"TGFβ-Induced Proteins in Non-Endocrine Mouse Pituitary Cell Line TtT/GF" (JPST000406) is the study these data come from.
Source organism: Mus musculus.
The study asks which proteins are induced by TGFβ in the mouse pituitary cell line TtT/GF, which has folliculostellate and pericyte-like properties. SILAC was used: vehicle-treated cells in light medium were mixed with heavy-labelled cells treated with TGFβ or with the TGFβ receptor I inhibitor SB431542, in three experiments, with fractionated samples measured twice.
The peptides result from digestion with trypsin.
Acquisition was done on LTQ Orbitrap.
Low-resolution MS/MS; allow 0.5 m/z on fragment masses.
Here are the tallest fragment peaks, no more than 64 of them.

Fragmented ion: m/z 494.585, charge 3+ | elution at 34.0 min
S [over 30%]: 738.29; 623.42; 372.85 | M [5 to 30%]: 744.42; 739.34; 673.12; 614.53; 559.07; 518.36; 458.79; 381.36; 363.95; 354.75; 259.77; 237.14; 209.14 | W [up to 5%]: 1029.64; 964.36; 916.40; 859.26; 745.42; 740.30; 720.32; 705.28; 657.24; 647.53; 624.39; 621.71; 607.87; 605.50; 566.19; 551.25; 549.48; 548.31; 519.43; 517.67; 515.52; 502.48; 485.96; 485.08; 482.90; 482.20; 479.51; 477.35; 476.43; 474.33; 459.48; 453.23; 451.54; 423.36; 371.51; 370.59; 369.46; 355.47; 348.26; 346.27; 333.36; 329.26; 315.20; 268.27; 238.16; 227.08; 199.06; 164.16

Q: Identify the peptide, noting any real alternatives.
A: HVESIGDPEHISR[+6.0201], probability 99%

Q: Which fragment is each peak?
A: 372.85 y6^2, 738.29 b7, 623.42 y11^2 or b6, 614.53 y11-H2O^2, 518.36 y4, 744.42 y6, 259.77 y4^2, 673.12 y12^2, 739.34 b7+i, 237.14 b2, 363.95 y6-H2O^2, 209.14 a2, 381.36 y3, 559.07 y10^2, 458.79 y8^2, 268.27 y2, 916.40 y8, 548.31 b5-H2O, 647.53 y5, 720.32 b7-H2O, 348.26 b3-H2O, 551.25 b10^2, 964.36 b9, 745.42 y6+i, 519.43 y4+i, 453.23 b4, 515.52 y9^2, 482.90 b9^2, 566.19 b5, 549.48 b5-H2O+i